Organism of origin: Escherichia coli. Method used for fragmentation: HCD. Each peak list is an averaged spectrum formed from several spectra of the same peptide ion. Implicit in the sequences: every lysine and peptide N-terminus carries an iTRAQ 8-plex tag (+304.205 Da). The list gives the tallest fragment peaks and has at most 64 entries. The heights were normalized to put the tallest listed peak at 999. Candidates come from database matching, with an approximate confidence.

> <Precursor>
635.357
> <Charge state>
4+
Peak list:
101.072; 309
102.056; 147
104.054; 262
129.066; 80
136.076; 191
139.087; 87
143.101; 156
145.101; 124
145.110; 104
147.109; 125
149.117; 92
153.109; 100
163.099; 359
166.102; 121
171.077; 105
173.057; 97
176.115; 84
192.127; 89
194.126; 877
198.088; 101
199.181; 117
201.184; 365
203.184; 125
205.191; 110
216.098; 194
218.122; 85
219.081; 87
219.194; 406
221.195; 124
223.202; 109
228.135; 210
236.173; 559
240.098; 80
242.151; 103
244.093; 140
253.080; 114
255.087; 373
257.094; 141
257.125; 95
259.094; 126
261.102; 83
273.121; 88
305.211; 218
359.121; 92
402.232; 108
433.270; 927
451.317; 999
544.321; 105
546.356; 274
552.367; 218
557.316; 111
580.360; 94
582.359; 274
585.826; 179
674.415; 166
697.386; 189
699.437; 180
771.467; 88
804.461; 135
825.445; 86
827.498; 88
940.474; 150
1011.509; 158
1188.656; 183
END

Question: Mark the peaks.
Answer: 451.317 (y(1)+); 582.359 (y(2)+); 697.386 (y(3)+); 825.445 (y(5)+); 940.474 (y(6)+); 1011.509 (y(7)+); 433.270 (b(1)+); 546.356 (b(2)+); 674.415 (b(3)+); 1188.656 (b(8)+); 244.093 (internal-AN(deam)G); 273.121 (internal-NTG); 359.121 (internal-N(deam)GAD); 101.072 (Q immonium); 102.056 (E immonium); 104.054 (M immonium); 305.211 (cleaved tag)

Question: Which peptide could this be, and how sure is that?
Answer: QIQEINTGILIAN(deam)GADMK
Match confidence: 99%

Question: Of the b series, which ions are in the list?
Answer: b1, b2, b3 and b8.